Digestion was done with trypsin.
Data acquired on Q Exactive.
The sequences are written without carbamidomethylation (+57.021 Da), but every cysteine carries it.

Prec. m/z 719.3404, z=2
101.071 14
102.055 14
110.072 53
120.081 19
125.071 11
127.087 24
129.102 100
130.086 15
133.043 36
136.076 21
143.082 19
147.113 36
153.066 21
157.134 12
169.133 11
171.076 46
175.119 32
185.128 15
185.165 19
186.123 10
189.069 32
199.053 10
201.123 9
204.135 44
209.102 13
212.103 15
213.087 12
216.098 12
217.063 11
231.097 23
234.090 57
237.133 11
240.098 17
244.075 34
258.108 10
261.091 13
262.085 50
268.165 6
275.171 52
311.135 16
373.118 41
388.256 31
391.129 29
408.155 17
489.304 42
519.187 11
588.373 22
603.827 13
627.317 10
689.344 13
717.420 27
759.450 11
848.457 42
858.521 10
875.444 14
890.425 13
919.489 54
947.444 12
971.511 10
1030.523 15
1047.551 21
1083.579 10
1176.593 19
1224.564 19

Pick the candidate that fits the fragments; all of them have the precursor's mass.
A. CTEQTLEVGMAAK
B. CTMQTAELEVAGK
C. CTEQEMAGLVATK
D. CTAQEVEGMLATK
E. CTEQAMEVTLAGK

The answer is E. Matching the b and y ions to the spectrum gives 7 for A, 5 for B, 8 for C, 4 for D and 14 for E.

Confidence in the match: 99%
Fragment ions: 129.102 (y(1)-H2O); 234.090 (a(2)); 919.489 (y(9)); 275.171 (y(3)); 262.085 (b(2)); 204.135 (y(2)); 848.457 (y(8)); 489.304 (y(5)); 373.118 (b(3)-H2O); 133.043 (a(1)); 147.113 (y(1)); 244.075 (b(2)-H2O); 388.256 (y(4)); 391.129 (b(3)); 717.420 (y(7)); 231.097 (internal-TE); 588.373 (y(6)); 1047.551 (y(10)); 1176.593 (y(11)); 240.098 (internal-EQ-H2O); 1030.523 (y(10)-NH3); 130.086 (y(1)-NH3); 185.128 (internal-LA); 101.071 (imm Q); 102.055 (imm E); 261.091 (internal-ME); 157.134 (internal-LA-CO); 213.087 (internal-TE-H2O); 519.187 (b(4)); 186.123 (y(2)-H2O); 258.108 (internal-EQ); 201.123 (internal-VT)